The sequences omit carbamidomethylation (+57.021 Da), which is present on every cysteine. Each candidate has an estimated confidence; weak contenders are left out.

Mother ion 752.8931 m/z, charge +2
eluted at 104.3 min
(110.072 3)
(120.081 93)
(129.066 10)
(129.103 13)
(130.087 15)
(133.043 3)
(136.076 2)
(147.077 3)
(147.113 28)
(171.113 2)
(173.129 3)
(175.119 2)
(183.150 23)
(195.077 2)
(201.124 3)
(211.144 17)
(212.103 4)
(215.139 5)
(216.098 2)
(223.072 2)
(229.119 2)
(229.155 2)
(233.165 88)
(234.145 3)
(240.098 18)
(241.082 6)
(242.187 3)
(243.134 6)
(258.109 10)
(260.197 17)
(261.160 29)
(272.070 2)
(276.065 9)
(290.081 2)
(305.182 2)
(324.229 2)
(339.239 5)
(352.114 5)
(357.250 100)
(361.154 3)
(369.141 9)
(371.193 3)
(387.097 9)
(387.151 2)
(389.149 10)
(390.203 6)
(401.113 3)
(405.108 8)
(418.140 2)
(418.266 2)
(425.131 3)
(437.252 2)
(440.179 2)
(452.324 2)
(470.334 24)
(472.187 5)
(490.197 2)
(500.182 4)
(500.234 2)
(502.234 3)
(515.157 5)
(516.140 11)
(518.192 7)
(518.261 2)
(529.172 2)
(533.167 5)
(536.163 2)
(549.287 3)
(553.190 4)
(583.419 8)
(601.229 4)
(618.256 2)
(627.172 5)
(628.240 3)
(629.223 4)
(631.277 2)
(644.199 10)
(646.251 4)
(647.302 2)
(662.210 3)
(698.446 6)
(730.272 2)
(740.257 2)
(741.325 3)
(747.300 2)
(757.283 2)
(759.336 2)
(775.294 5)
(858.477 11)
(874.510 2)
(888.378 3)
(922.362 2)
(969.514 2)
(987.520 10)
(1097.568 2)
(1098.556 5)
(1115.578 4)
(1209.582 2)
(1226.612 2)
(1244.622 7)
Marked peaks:
ion	m/z
y1	147.113
y2	260.197
y3	357.250
y4	470.334
y5	583.419
y6	698.446
y7	858.477
y8	987.520
y9	1115.578
y10	1244.622
b2	261.160
b3	390.203
b4	518.261
b5	647.302
b7	922.362
y1-H2O	129.103
y1-NH3	130.087
y2-H2O	242.187
y3-H2O	339.239
y4-H2O	452.324
y8-H2O	969.514
y9-H2O	1097.568
y9-NH3	1098.556
y9-H2O(2+)	549.287
y10-H2O	1226.612
a2	233.165
LP-CO internal	183.150
DI-CO internal	201.124
LP internal	211.144
LE-CO internal	215.139
DI internal	229.119
EQ-H2O internal	240.098
LE internal	243.134
EQ internal	258.109
EC-H2O internal	272.070
CD internal	276.065
EC internal	290.081
ILP internal	324.229
EQE-H2O internal	369.141
LEQ internal	371.193
ECD-H2O internal	387.097
EQE internal	387.151
CDI internal	389.149
ECD internal	405.108
QEC internal	418.140
LEQE internal	500.234
CDIL internal	502.234
ECDI internal	518.192
QECD internal	533.167
F immonium	120.081
C(cam) immonium	133.043
Interpretation: FLEQECDILPLK - 0.99
Elemental formula: C68H109N15O21S | Error: +4.9 ppm | Matched intensity: 80% | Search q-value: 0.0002 | Organism: Mus musculus | Measured neutral mass: 1503.772 Da | Order not fixed by the main ion series: F1-L2

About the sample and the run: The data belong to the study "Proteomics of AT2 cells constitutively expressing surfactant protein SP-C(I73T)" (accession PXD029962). Taxonomy: Mus musculus. Conditions of this sample: strain: C57BL/6J; material: isolated lung alveolar type 2 cells; genotype: Sftpc I73T knock-in (I73T/CreERT). Digestion enzyme: trypsin. The instrument in this experiment was Q Exactive HF; ions were fragmented by HCD.